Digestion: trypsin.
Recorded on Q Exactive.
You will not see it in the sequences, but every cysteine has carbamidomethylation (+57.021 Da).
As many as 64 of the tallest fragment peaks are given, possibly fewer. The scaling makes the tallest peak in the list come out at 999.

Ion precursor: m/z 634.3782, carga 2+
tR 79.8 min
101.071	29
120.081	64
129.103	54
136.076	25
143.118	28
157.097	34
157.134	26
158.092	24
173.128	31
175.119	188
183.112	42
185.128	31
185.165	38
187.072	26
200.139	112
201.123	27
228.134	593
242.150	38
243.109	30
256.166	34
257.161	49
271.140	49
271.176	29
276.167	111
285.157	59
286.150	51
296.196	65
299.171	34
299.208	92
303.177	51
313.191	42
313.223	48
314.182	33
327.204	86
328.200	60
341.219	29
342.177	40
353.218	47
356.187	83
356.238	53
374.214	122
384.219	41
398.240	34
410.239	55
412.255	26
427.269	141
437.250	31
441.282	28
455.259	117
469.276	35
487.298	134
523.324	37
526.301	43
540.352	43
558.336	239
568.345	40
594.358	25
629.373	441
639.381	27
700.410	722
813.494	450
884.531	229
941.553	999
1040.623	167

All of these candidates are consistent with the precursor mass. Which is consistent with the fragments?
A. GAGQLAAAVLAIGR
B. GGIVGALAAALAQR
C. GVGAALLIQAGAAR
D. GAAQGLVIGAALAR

B, sequence GGIVGALAAALAQR. Matches among the b and y ions: 1 for A, 16 for B, 6 for C and 2 for D.

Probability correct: 99%
Assignments: {"y10": 941.553, "y7": 700.410, "b3": 228.134, "y8": 813.494, "y6": 629.373, "y5": 558.336, "y9": 884.531, "y1": 175.119, "y11": 1040.623, "a6": 427.269, "y4": 487.298, "y3": 374.214, "b6": 455.259, "a3": 200.139, "a4": 299.208, "b4": 327.204, "VG-CO internal": 129.103, "y2": 303.177, "y2-NH3": 286.150, "a7": 540.352, "b7": 568.345, "GAL internal": 242.150, "ALA internal": 256.166, "VG internal": 157.097, "b6-H2O": 437.250, "AL internal": 185.128, "IVGA internal": 341.219, "imm(Q)": 101.071, "b8": 639.381, "AL-CO internal": 157.134, "y1-NH3": 158.092}